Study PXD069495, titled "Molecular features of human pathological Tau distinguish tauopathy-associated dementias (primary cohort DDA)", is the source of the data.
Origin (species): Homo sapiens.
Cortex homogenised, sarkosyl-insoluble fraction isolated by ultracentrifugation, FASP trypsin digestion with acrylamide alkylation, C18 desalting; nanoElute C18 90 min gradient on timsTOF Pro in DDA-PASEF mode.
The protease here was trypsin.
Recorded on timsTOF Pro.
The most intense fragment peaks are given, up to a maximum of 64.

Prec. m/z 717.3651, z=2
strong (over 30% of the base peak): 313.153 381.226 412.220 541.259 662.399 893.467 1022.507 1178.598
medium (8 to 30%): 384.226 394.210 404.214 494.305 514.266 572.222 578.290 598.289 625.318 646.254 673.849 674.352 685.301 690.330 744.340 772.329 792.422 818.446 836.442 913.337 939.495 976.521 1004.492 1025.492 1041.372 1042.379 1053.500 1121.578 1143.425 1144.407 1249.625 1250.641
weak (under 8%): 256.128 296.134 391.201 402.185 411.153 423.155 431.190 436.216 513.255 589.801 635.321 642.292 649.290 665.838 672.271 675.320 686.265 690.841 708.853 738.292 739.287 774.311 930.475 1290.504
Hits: {"SPAGVEGC[Propionamide]PALPHK": "99%"}
PTMs: propionamide on C8; Chemical formula: C62H100N18O19S; Explained intensity: 63%; Bond coverage: 10 of 13; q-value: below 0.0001; Organism: Homo sapiens; Cleavage: one end was not made by the enzyme
Assignments: b3 at 256.13, b4 at 313.15, y3 at 381.23, a5 at 384.23, b5-18 at 394.21, b5 at 412.22, y4 at 494.31, b6 at 541.26, y11^2 at 589.80, b7 at 598.29, y12^2 at 625.32, y6 at 662.40, y13^2 at 673.85, y13^2 13C at 674.35, precursor-17^2 at 708.85, b8 at 772.33, y7 at 836.44, y8 at 893.47, y9-18 at 1004.49, y9 at 1022.51, b11 at 1053.50, y10 at 1121.58, y11 at 1178.60, y12 at 1249.63